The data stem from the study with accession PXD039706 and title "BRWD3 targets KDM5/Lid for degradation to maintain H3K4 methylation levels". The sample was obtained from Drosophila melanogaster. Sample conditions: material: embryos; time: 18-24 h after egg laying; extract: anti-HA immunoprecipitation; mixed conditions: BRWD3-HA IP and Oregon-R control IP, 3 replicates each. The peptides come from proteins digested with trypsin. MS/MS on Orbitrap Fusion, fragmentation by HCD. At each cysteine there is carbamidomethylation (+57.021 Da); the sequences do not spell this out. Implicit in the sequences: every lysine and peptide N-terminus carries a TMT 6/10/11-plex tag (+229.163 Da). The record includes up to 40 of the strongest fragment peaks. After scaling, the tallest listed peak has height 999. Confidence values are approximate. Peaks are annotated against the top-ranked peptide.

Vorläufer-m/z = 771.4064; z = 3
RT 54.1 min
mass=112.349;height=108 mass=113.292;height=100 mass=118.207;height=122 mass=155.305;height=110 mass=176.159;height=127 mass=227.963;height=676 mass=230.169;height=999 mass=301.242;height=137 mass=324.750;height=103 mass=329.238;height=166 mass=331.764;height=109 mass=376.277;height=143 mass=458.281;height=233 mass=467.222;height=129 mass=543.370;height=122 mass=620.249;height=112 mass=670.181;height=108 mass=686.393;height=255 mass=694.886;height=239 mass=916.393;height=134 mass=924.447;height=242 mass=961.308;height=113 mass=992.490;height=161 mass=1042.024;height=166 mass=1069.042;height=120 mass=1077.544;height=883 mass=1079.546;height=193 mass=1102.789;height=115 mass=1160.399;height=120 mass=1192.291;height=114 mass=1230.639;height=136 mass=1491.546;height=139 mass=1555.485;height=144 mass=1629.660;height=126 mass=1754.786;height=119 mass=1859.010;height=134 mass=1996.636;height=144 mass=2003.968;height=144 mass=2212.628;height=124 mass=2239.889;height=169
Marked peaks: 376.28 -> y1, 924.45 -> y5, 992.49 -> y12²⁺, 329.24 -> b1, 458.28 -> b2, 686.39 -> b4, 694.89 -> b8²⁺, 301.24 -> a1, 543.37 -> a3, 230.17 -> whole tag
Proposed sequence: VEIDETKDEQMCK
How sure: probable
Monoisotopic mass: 2311.2008 Da | Explained intensity: 34% | Bonds covered: 5 of 12 | Source protein: Integrin beta-PS (mys, P11584) | Residues: 730-742